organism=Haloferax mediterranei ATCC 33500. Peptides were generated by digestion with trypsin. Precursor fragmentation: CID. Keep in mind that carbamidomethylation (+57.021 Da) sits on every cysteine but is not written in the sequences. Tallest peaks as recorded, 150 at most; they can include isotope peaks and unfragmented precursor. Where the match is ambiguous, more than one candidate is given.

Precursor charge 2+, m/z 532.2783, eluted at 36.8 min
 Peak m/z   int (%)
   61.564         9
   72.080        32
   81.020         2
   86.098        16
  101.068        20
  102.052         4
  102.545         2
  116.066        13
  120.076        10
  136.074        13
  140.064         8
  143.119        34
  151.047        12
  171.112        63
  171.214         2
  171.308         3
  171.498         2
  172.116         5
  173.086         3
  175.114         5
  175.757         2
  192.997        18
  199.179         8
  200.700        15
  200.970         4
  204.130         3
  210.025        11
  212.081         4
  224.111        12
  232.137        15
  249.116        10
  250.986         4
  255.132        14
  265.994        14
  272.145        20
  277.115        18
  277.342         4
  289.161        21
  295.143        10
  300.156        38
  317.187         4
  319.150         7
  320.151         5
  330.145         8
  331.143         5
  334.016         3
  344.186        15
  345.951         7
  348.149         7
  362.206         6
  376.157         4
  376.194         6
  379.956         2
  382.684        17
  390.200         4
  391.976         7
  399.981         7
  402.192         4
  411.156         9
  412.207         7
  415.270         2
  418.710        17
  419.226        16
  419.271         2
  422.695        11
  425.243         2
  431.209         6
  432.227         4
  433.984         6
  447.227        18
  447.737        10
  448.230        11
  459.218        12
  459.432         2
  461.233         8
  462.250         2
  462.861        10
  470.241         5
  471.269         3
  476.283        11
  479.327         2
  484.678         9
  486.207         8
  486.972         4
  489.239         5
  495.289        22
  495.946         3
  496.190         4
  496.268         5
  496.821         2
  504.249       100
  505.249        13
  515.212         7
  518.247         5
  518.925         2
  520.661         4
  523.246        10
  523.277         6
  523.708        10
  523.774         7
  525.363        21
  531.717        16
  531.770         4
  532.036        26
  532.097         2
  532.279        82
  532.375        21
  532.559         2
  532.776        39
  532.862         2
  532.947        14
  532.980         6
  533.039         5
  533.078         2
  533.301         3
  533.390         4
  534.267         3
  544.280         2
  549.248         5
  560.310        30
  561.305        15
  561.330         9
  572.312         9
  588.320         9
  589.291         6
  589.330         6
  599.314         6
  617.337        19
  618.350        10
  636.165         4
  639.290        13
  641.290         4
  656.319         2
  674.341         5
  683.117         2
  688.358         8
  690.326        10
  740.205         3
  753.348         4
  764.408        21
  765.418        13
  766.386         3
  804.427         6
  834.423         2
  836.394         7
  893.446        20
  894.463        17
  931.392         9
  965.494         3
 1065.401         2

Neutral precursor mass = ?
A neutral mass of 1062.542 Da follows from (m/z − 1.00728) × 2.

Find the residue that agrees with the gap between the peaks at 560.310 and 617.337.
The two peaks differ by 57.027; this matches glycine (G), residue mass 57.021.

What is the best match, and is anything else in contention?
VAEFIGASGGR - 0.99

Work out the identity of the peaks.
72.080,imm V
86.098,imm L/I
143.119,a2+
171.112,b2+
232.137,y2+
289.161,y3+
300.156,b3+
376.194,y4+
390.200,EFI internal
419.226,a4+
447.227,b4+
448.230,b4+ isotope
504.249,y6+
505.249,y6+ isotope
523.277,precursor-H2O++
523.774,precursor-NH3++
532.279,precursor++
532.776,precursor++ isotope
560.310,b5+
589.330,a6+
599.314,b6-H2O+
617.337,b6+
688.358,b7+
764.408,y8+
765.418,y8+ isotope
893.446,y9+

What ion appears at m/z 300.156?
The signal at m/z 300.156 corresponds to b3+, namely the first 3 residues (VAE), charge 1+.

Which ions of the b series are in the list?
b2, b3, b4, b5, b6 and b7.

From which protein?
cysteine desulfurase (nifS, I3R0V2), residues 94 to 104.

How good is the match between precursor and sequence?
With a calculated m/z of 532.2802, the error comes to -3.5 ppm.